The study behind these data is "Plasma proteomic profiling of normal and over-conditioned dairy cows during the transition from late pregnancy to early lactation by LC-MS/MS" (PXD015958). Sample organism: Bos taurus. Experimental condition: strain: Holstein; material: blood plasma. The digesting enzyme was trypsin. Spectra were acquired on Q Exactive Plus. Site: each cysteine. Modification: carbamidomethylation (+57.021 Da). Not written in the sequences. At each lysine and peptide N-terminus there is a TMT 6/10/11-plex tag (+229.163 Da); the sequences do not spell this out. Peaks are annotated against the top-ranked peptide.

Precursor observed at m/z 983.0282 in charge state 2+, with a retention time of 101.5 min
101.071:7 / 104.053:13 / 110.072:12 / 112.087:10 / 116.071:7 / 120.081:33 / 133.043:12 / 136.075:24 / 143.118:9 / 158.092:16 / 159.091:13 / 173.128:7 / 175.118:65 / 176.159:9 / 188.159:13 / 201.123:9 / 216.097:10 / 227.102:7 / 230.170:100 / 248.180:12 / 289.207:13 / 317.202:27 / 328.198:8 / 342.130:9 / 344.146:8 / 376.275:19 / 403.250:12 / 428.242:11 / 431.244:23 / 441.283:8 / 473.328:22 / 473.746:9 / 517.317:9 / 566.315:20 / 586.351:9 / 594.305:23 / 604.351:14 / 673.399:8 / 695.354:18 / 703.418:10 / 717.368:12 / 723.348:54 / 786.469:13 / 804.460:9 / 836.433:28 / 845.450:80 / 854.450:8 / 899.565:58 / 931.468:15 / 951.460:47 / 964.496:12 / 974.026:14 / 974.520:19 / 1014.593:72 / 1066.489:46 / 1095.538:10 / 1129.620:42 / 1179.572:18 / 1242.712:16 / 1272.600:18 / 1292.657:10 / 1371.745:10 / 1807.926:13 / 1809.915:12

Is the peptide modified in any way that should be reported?
Yes. Modification list: deamidation on N6.

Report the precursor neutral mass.
M = (m/z − 1.00728) × 2 = 1964.042 Da.

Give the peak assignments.
175.118 [y1]; 673.399 [y6]; 899.565 [y8]; 1014.593 [y9]; 1129.620 [y10]; 1242.712 [y11]; 1371.745 [y12]; 317.202 [b1]; 431.244 [b2]; 594.305 [b3]; 723.348 [b4]; 836.433 [b5]; 951.460 [b6]; 1066.489 [b7]; 1179.572 [b8]; 1292.657 [b9]; 158.092 [y1-NH3]; 328.198 [y3-NH3]; 441.283 [y4-NH3]; 289.207 [a1]; 403.250 [a2]; 566.315 [a3]; 695.354 [a4]; 974.026 [precursor-H2O²⁺]; 974.520 [precursor-NH3²⁺]; 173.128 [LS-CO internal]; 201.123 [LS internal]; 216.097 [SQ internal]; 344.146 [LN(deam)D internal]; 101.071 [immonium Q]; 112.087 [immonium R-NH3]; 136.075 [immonium Y]; 230.170 [tag ion]

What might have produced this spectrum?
{"SNYELN(deam)DILSQLGIR": "almost certain"}

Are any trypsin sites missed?
It has none.

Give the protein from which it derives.
Serpin A3-1 (SERPINA3-1, Q9TTE1), residues 313 to 327; the same sequence is also encoded elsewhere (other genes: 4).